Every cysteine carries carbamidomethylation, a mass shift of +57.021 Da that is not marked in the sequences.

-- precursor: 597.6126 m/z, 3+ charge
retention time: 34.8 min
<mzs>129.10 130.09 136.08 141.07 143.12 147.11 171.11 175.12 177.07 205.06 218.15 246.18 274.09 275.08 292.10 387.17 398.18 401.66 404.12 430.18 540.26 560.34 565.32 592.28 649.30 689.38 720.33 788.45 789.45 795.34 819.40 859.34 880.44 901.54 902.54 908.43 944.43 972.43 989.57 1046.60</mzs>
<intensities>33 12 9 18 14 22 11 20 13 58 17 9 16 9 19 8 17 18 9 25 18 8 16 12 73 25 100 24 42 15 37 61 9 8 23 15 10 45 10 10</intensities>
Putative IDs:
- M[Oxidation]AHALM[Oxidation]DGLVAGGCEVK, 99%
Modifications: oxidation on M1 and oxidation on M6
Calculated monoisotopic mass: 1789.8161 Da
Precursor error: -0.1 ppm
Bond coverage: 9 of 16
Neutral mass: 1789.816 Da
Order taken from the database: M1-L5, M6-D7, G13-E15
Marked peaks: 129.10: y(1)-H2O, 130.09: y(1)-NH3, 143.12: internal GL-CO, 147.11: y(1), 171.11: internal GL, 246.18: y(2), 401.66: b(7)^2, 404.12: internal GGCE, 430.18: b(8)^2, 540.26: b(5), 592.28: y(5), 649.30: y(6), 720.33: y(7), 795.34: b(8)-CH4SO, 819.40: y(8), 859.34: b(8), 908.43: b(9)-CH4SO, 944.43: a(9), 972.43: b(9)
Looks chimeric with: M[Oxidation]GSIVEQTIAK/2 at m/z 596.82, with 205.06: b(2), 218.15: y(2), 292.10: b(3), 560.34: y(5), 689.38: y(6), 788.45: y(7)

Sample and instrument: The sample derives from Moorella thermoacetica ATCC 39073. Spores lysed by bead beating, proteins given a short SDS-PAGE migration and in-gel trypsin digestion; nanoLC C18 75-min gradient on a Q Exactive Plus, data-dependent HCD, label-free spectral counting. Sample conditions: strain: ATCC 39073; material: spores; treatment: sporulation at 55 °C; medium: meat liver agar; extract: total spore protein extract. enzyme=trypsin. These are HCD spectra acquired on Exactive Plus.